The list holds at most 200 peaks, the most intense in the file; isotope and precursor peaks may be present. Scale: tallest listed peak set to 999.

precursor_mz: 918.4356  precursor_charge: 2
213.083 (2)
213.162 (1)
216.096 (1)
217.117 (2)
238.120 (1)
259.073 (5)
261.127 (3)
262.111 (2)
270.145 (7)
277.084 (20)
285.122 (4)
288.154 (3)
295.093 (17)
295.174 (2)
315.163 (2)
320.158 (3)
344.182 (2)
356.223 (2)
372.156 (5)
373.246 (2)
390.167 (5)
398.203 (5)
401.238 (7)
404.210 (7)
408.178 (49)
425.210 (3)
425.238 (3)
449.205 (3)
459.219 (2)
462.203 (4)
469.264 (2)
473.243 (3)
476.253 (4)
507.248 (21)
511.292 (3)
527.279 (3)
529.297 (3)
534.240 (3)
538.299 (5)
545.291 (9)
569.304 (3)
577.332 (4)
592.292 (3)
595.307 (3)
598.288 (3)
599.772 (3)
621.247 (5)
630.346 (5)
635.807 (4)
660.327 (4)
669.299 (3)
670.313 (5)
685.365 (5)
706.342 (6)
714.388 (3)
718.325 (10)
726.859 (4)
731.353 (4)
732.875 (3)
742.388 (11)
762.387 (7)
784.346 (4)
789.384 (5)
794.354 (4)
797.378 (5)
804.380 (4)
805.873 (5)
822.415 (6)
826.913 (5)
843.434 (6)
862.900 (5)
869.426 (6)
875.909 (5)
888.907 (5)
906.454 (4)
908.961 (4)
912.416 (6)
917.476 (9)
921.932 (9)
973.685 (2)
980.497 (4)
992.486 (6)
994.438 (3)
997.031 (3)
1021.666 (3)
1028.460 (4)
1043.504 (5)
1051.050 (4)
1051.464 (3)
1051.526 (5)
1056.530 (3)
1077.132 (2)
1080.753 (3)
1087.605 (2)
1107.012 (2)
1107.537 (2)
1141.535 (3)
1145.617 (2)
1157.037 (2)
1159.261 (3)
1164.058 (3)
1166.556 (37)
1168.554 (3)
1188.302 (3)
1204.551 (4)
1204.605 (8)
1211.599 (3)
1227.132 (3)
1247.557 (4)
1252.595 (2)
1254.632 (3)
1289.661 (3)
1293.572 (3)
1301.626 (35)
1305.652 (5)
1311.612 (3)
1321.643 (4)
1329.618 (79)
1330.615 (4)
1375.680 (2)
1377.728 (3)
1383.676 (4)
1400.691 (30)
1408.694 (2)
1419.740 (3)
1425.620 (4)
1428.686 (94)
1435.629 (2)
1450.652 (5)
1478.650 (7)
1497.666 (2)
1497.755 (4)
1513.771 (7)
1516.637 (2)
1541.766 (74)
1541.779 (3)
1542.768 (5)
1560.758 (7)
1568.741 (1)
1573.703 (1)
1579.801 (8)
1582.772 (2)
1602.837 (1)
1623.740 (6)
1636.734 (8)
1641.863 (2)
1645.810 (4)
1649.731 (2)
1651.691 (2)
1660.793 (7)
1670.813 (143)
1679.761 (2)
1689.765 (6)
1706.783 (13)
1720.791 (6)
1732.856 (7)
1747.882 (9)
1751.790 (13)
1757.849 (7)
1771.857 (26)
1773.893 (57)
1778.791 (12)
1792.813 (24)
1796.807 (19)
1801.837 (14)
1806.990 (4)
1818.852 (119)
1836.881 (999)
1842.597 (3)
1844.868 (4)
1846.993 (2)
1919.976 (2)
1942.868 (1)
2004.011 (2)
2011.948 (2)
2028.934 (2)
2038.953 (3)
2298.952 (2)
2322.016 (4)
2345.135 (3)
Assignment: SSLLGFHTHADYVLEM[Oxidation] (confidence 90%)
PTMs: oxidation on M16 | Elemental formula: C82H122N20O26S | Theoretical neutral mass: 1834.8560 Da | Matched intensity: 28% | Cleavages seen: 11 of 15 | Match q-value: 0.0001 | Source protein: Thimet oligopeptidase (Thop1, Q8C1A5) | Position in protein: 267-282 | Organism: Mus musculus | Neutral mass: 1834.857 Da | Order taken from the database: S1-L3, G5-H7
Annotated peaks: 270.145 = b3-18; 277.084 = y2-18; 288.154 = b3; 295.093 = y2; 344.182 = y3-64; 373.246 = a4; 390.167 = y3-18; 401.238 = b4; 408.178 = y3; 449.205 = internal ADYV; 507.248 = y4; 670.313 = y5; 714.388 = a7; 718.325 = y12(2+); 742.388 = b7; 762.387 = b14-18(2+); 826.913 = b15-18(2+); 843.434 = b8; 980.497 = b9; 1051.526 = b10; 1166.556 = b11; 1301.626 = a12; 1311.612 = b12-18; 1329.618 = b12; 1330.615 = b12 M+1; 1400.691 = a13; 1428.686 = b13; 1435.629 = y12; 1513.771 = a14; 1541.766 = b14; 1542.768 = b14 M+1; 1670.813 = b15

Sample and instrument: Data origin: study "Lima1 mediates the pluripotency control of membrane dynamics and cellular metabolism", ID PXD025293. Derived from Mus musculus. Recorded for this sample: treatment: proximity-dependent biotinylation of Lima1 interactors; extract: anti-biotin antibody enrichment of biotinylated peptides. The enzyme used for digestion was trypsin. What were the spectra measured on? timsTOF Pro. The peak lists were processed by MaxQuant, which moves fragments of known charge to their 1+ m/z.